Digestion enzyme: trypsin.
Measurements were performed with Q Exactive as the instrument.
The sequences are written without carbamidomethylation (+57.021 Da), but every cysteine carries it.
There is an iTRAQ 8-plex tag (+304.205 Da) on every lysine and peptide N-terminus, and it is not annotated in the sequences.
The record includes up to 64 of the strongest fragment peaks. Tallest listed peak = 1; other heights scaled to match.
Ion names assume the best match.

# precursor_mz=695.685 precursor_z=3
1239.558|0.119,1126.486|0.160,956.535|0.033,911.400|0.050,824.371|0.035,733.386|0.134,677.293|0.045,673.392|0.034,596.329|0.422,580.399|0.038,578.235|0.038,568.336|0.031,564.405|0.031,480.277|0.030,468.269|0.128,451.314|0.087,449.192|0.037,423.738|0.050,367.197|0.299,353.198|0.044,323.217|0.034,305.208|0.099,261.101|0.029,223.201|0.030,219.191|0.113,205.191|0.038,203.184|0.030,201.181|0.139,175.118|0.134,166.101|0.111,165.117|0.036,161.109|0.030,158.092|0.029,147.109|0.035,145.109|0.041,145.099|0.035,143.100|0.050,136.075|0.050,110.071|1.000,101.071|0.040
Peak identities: 175.118 [y1]; 449.192 [y3]; 578.235 [y4]; 677.293 [y5]; 824.371 [y6]; 911.400 [y7]; 1126.486 [y9]; 1239.558 [y10]; 468.269 [b1]; 596.329 [b2]; 733.386 [b3]; 367.197 [b3++]; 423.738 [b4++]; 480.277 [b5++]; 158.092 [y1-NH3]; 568.336 [a2]; 101.071 [imm Q]; 110.071 [imm H]; 136.075 [imm Y]; 305.208 [cleaved tag]
Candidates:
* YQHLITNSFVECNR | 0.99
Modifications: only the fixed ones
Molecular formula: C84[13C]7H141N26[15N]O27S
Calculated mass: 2084.0416 Da
Backbone bonds with an ion: 11 of 13
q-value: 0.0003
Measured neutral mass: 2084.033 Da
Order taken from the database: T6-N7, C12-N13